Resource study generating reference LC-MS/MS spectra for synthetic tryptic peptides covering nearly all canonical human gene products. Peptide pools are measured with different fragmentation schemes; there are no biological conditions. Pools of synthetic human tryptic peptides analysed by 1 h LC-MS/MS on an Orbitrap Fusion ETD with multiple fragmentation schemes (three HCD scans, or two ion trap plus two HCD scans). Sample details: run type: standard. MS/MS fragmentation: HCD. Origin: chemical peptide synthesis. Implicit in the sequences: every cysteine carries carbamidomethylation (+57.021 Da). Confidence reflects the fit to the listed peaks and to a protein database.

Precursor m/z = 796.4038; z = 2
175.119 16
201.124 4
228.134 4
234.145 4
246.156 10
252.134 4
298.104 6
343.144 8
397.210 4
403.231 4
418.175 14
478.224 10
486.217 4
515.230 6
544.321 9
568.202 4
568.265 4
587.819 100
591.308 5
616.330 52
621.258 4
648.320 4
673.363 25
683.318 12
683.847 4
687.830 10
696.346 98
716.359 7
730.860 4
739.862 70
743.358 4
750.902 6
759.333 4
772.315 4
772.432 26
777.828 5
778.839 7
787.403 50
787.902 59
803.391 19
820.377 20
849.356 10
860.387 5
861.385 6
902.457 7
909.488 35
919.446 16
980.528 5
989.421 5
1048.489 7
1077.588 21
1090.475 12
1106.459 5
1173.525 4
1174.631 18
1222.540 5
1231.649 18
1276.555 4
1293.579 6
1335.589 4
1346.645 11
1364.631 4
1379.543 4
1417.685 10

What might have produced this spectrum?
ISCGPPAHVENAIAR
Probability: 0.99

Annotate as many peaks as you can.
175.119 y1, 201.124 b2, 246.156 y2, 252.134 int GPP, 343.144 b3-H2O, 418.175 b4, 515.230 b5, 544.321 y5, 587.819 y11^2, 616.330 y12^2, 673.363 y6, 683.318 b7, 687.830 y13-NH3^2, 696.346 y13^2, 730.860 y14-H2O^2, 739.862 y14^2, 772.432 y7, 787.403 precursor-H2O^2, 787.902 precursor-H2O^2 13C, 820.377 b8, 909.488 y8, 919.446 b9, 980.528 y9, 1048.489 b10, 1077.588 y10, 1174.631 y11, 1231.649 y12, 1346.645 b13, 1417.685 b14

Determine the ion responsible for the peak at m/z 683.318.
The ion observed at m/z 683.318 is b7. It represents the first 7 residues (ISCGPPA), charge 1+.